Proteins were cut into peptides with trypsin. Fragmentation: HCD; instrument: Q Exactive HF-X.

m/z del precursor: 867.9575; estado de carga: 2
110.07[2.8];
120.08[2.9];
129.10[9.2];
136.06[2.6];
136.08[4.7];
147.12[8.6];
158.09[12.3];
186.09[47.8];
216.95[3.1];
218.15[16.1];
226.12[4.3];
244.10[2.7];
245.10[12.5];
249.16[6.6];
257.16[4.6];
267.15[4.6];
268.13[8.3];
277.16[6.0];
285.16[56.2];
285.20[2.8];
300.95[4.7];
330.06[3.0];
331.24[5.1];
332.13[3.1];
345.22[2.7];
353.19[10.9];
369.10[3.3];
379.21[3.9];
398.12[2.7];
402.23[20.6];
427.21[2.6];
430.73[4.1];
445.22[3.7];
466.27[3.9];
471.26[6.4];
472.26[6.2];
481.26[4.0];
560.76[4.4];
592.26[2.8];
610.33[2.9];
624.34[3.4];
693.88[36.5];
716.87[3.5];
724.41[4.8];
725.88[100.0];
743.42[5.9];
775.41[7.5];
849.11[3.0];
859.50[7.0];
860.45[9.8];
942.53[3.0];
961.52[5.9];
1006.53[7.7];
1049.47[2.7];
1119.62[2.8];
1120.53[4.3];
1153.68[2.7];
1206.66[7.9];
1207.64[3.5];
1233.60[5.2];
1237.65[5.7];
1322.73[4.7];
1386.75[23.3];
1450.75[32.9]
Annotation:
129.10,y1-H2O+
147.12,y1+
158.09,a2+
186.09,b2+
218.15,y2+
245.10,internal PM(+15.99)
257.16,a3+
267.15,b3-H2O+
268.13,b3-NH3+
285.16,b3+
331.24,y3+
332.13,internal PM(+15.99)S
445.22,internal PM(+15.99)SI
592.26,internal PM(+15.99)SIM(+15.99)
693.88,y13-CH4SO++
716.87,y13-H2O++
725.88,y13++
775.41,y14++
859.50,y8+
1006.53,y9+
1119.62,y10+
1206.66,y11+
1386.75,y13-CH4SO+
1450.75,y13+
Putative peptide: NAVPM(+15.99)SIM(+15.99)EQTVAIAK (prob. 0.99)
PTMs: oxidation on M5 and oxidation on M8; Chemical formula: C73H127N19O25S2; Precursor error: +18.0 ppm; Share of listed intensity explained: 69%; Bond coverage: 9 of 15; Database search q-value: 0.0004; Protein: Cof-type HAD-IIB family hydrolase (BTBSAS_90003, A0A1D2LPH8); Location: 86-101; Stretches of unproven order: N1-A2, P4-M5, E9-A13